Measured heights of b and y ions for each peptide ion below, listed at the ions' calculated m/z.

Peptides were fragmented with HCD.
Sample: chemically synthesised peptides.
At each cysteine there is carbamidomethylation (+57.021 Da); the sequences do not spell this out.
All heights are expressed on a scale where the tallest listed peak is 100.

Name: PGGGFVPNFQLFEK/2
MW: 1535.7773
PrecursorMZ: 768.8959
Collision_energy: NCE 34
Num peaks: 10
147.1128 53 y1
155.0815 40 b2
212.1030 39 b3
269.1244 44 b4
276.1554 15 y2
416.1928 30 b5
423.2238 21 y3
536.3079 27 y4
811.4349 14 y6
1022.5306 100 y8

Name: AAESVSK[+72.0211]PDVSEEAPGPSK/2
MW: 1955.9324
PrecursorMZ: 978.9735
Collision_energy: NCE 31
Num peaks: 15
143.0815 18 b2
147.1128 38 y1
234.1448 3 y2
272.1241 25 b3
359.1561 34 b4
458.2245 30 b5
485.2718 100 y5
556.3090 34 y6
572.2800 8 b11²⁺
685.3515 8 y7
745.3727 6 b7
1000.4946 11 y10
1115.5215 10 y11
1143.5529 3 b11
1212.5742 47 y12

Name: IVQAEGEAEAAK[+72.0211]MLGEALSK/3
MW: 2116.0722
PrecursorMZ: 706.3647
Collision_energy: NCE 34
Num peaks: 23
147.1128 31 y1
213.1598 19 b2
234.1448 51 y2
341.2183 19 b3
347.2289 22 y3
412.2554 11 b4
418.2660 30 y4
524.7890 13 y9²⁺
541.2980 13 b5
547.3086 15 y5
598.3195 10 b6
604.3301 100 y6
717.4141 90 y7
727.3621 16 b7
798.3992 16 b8
848.4546 81 y8
927.4418 24 b9
998.4789 21 b10
1048.5707 56 y9
1069.5160 26 b11
1119.6078 24 y10
1190.6449 10 y11
1269.6321 6 b12

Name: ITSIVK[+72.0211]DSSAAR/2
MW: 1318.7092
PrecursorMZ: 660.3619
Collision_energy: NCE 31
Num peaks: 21
175.1190 3 y1
215.1390 2 b2
246.1561 1 y2
302.1711 1 b3
317.1932 1 y3
403.7038 1 y7²⁺
404.2252 1 y4
415.2369 1 b7²⁺
453.2380 1 y8²⁺
491.2572 1 y5
514.3235 1 b5
553.2960 100 y10²⁺
573.3060 1 b11²⁺
603.8199 1 y11²⁺
606.2842 2 y6
806.4003 4 y7
905.4687 4 y8
916.4986 1 b8
1018.5527 1 y9
1105.5848 6 y10
1206.6324 1 y11

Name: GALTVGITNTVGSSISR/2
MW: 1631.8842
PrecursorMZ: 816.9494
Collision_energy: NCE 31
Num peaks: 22
129.0659 7 b2
175.1190 52 y1
242.1499 20 b3
262.1510 6 y2
343.1976 24 b4
375.2350 7 y3
442.2660 14 b5
462.2671 3 y4
549.2991 5 y5
596.3200 3 y12²⁺
606.3206 26 y6
612.3715 2 b7
705.3890 11 y7
713.4192 1 b8
806.4366 14 y8
920.4796 12 y9
928.5098 1 b10
1021.5273 61 y10
1134.6113 13 y11
1191.6328 100 y12
1290.7012 11 y13
1391.7489 14 y14

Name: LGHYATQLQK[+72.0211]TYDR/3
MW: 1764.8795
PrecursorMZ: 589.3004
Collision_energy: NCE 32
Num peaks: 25
171.1128 2 b2
175.1190 45 y1
271.6397 1 b5²⁺
277.6321 1 y4²⁺
290.1459 10 y2
308.1717 14 b3
377.6901 7 y5²⁺
386.1928 19 b7²⁺
441.7194 5 y6²⁺
442.7349 2 b8²⁺
453.2092 41 y3
471.2350 18 b4
498.2614 3 y7²⁺
506.7642 1 b9²⁺
542.2722 15 b5
554.2569 100 y4
606.8222 5 b10²⁺
643.3198 13 b6
754.3730 67 y5
771.3784 30 b7
796.3912 3 b13²⁺
882.4316 32 y6
884.4625 13 b8
995.5156 12 y7
1012.5211 16 b9

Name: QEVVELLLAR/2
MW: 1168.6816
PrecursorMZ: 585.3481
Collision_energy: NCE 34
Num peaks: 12
175.1190 45 y1
246.1561 11 y2
258.1085 28 b2
357.1768 13 b3
359.2401 22 y3
472.3242 32 y4
585.2878 16 b5
585.4083 42 y5
714.4509 100 y6
813.5193 89 y7
912.5877 77 y8
1041.6302 12 y9

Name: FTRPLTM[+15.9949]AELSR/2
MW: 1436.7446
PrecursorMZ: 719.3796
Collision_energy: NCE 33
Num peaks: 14
175.1190 100 y1
249.1234 23 b2
262.1510 6 y2
375.2350 20 y3
405.2245 53 b3
432.2258 4 b7²⁺
502.2773 40 b4
517.2710 12 y9²⁺
575.3148 8 y5
595.3215 7 y10²⁺
632.3237 33 b11²⁺
645.8453 5 y11²⁺
1033.5347 26 y9
1063.5240 13 b9

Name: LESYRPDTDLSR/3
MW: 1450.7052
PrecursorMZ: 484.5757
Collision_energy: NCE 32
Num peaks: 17
175.1190 13 y1
243.1339 13 b2
262.1510 2 y2
330.1660 1 b3
353.6719 1 y6²⁺
375.2350 15 y3
402.1983 1 y7²⁺
480.2489 2 y8²⁺
490.2620 6 y4
561.7805 3 y9²⁺
591.3097 6 y5
605.2966 100 y10²⁺
669.8179 53 y11²⁺
706.3366 1 y6
803.3893 8 y7
861.4101 1 b7
1077.4847 1 b9

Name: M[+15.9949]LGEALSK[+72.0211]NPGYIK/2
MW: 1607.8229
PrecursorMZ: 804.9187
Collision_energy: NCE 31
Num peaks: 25
147.1128 45 y1
260.1969 17 y2
261.1267 100 b2
318.1482 51 b3
423.2602 6 y3
447.1908 40 b4
480.2816 12 y4
489.7664 3 y8²⁺
516.7551 1 b9²⁺
518.2279 44 b5
577.3344 87 y5
631.3120 4 b6
646.3483 1 y11²⁺
674.8590 1 y12²⁺
691.3774 51 y6
718.3440 9 b7
891.4935 30 y7
978.5255 68 y8
1032.5031 4 b9
1091.6095 62 y9
1162.6466 40 y10
1186.5773 2 b11
1291.6892 8 y11
1348.7107 45 y12
1461.7948 4 y13

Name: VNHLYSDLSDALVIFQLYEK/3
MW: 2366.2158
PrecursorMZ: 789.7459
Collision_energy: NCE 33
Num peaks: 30
147.1128 22 y1
214.1186 4 b2
276.1554 23 y2
351.1775 24 b3
415.1956 10 b7²⁺
439.2187 51 y3
464.2616 30 b4
471.7376 12 b8²⁺
515.2536 6 b9²⁺
552.3028 31 y4
572.7671 39 b10²⁺
608.2856 27 b11²⁺
627.3250 25 b5
664.8277 10 b12²⁺
680.3614 23 y5
714.3569 10 b6
714.3619 10 b13²⁺
827.4298 85 y6
827.4404 85 y14²⁺
829.3839 47 b7
940.5139 100 y7
942.4680 20 b8
1029.5000 9 b9
1039.5823 55 y8
1144.5270 40 b10
1152.6664 12 y9
1215.5641 78 b11
1223.7035 4 y10
1328.6481 26 b12
1427.7166 6 b13